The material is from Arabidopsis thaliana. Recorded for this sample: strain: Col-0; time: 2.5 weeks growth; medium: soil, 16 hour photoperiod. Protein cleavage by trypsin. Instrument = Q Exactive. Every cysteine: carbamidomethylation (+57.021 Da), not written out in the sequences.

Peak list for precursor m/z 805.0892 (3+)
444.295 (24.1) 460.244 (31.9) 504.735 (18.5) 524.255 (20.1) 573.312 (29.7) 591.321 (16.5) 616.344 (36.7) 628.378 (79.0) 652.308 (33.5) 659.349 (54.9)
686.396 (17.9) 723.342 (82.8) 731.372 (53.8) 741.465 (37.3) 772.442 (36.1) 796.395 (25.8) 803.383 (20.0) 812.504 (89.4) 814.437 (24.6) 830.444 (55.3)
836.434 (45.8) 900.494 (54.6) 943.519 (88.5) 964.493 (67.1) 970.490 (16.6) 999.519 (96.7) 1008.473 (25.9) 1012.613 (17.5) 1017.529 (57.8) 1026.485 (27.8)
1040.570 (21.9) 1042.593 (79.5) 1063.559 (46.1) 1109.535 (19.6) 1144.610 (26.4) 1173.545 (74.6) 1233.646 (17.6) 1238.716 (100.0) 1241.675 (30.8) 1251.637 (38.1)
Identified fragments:
524.255: y4
652.308: y5 +Q
723.342: y6 +A
836.434: y7 +L
964.493: y8 +Q
1063.559: y9 +V
1233.646: y11 +AV
591.321: b6
1017.529: b10
1251.637: b12 +YA
659.349: y6-CH4SO
900.494: y8-CH4SO
1144.610: y10-H2O
573.312: b6-H2O
999.519: b10-H2O
Possible identities: {"LASYGVESPIYAVVQLAQTTM(ox)R": "high, 90%"}
Chemical formula: C107H173N27O34S
Precursor error: +4.1 ppm
Matched intensity: 40%
Backbone bonds with an ion: 10 of 21
Precursor neutral mass: 2412.246 Da
Likely also present: RM(ox)PTFFETFPVVLVDGDGIVR (3+, m/z 804.42): y4 444.295, y6 616.344, y7 731.372, y8 830.444, y9 943.519, y10 1042.593, b9 1173.545, y12 1238.716